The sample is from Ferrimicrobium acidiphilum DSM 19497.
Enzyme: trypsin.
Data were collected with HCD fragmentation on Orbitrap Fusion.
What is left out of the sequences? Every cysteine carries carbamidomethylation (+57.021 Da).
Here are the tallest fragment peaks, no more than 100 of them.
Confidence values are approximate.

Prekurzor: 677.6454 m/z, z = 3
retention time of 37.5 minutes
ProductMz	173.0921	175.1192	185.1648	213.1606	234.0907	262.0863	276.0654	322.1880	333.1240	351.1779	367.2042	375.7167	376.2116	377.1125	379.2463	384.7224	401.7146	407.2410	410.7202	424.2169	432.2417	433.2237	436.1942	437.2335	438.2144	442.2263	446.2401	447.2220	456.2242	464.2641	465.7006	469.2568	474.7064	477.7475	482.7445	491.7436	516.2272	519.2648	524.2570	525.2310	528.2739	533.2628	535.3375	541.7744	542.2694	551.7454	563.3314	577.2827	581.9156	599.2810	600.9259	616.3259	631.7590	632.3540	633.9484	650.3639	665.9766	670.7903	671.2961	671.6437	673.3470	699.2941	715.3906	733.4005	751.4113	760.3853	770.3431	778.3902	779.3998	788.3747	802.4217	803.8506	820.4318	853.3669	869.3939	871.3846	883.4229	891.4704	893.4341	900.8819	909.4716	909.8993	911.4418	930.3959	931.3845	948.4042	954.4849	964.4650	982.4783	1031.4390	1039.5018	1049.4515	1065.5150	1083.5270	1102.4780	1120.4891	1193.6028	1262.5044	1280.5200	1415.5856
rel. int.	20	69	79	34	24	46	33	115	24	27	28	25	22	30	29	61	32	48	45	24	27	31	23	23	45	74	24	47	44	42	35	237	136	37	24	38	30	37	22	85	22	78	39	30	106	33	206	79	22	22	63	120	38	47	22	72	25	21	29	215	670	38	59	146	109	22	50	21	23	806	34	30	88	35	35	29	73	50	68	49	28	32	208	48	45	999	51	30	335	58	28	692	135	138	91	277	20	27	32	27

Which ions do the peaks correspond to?
175.1192 y1, 322.1880 y2, 469.2568 y3, 616.3259 y4, 673.3470 y5, 788.3747 y6, 948.4042 y7, 474.7064 y7^2, 1049.4515 y8, 525.2310 y8^2, 1120.4891 y9, 1280.5200 y10, 213.1606 b2, 407.2410 b4, 464.2641 b5, 563.3314 b6, 650.3639 b7, 751.4113 b8, 376.2116 b8^2, 911.4418 b9, 456.2242 b9^2, 982.4783 b10, 491.7436 b10^2, 1083.5270 b11, 542.2694 b11^2, 930.3959 y7-H2O, 931.3845 y7-NH3, 465.7006 y7-H2O^2, 1031.4390 y8-H2O, 516.2272 y8-H2O^2, 1102.4780 y9-H2O, 551.7454 y9-H2O^2, 1262.5044 y10-H2O, 631.7590 y10-H2O^2, 803.8506 y14-H2O^2, 900.8819 y16-H2O^2, 632.3540 b7-H2O, 733.4005 b8-H2O, 367.2042 b8-H2O^2, 893.4341 b9-H2O, 447.2220 b9-H2O^2, 964.4650 b10-H2O, 1065.5150 b11-H2O, 533.2628 b11-H2O^2, 670.7903 b13-H2O^2, 185.1648 a2, 379.2463 a4, 535.3375 a6, 954.4849 a10, 671.6437 parent-H2O^3, 173.0921 AT internal, 234.0907 TC-CO internal, 262.0863 TC internal, 276.0654 CD internal, 333.1240 TCA internal, 351.1779 VGHG internal, 377.1125 TCD internal, 671.2961 b13-H2O^2 isotope

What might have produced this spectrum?
LVGHGVSTCATCDGFFFR
Confidence: confident, 99%
Next best: none found

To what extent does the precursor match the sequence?
Calculation gives m/z 677.6452, hence an error of +0.3 ppm.

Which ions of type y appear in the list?
y1, y2, y3, y4, y5, y6, y7, y8, y9 and y10.

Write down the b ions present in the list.
b2, b4, b5, b6, b7, b8, b9, b10 and b11.

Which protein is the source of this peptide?
Thioredoxin reductase (trxB, A0A0D8FW26), residues 137 to 154.